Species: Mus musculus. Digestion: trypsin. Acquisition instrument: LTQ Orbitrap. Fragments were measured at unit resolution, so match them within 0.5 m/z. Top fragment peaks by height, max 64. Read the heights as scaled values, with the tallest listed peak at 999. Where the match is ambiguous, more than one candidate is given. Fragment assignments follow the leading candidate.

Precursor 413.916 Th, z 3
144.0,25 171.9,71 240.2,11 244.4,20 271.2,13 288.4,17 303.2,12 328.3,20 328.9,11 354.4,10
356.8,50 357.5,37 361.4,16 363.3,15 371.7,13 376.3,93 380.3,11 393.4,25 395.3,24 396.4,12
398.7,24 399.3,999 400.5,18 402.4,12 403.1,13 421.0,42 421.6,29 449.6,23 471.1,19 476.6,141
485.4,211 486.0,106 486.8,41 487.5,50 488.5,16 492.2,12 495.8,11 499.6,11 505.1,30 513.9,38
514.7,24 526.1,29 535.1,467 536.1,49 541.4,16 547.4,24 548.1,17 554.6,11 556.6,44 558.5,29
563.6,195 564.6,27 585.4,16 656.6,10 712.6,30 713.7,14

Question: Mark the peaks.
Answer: 487.5: y4+ | 244.4: y4++ | 558.5: y5+ | 328.3: y6++ | 712.6: y7+ | 356.8: y7++ | 421.0: y8++ | 485.4: y9++ | 535.1: y10++ | 563.6: y11++ | 376.3: y11+++ | 547.4: b11++ | 399.3: y3-NH3+ | 476.6: y9-H2O++ | 488.5: y4+ isotope | 713.7: y7+ isotope

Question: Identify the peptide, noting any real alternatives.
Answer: [+57.0215]-GGVEKGPAALRK (confidence 85%)

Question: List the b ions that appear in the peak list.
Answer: b11.

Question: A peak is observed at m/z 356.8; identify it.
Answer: The signal at m/z 356.8 corresponds to y7++, namely the last 7 residues (GPAALRK), charge 2+.

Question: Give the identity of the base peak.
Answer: m/z 399.3 is due to y3-NH3+, that is, the last 3 residues (LRK), charge 1+ after loss of ammonia.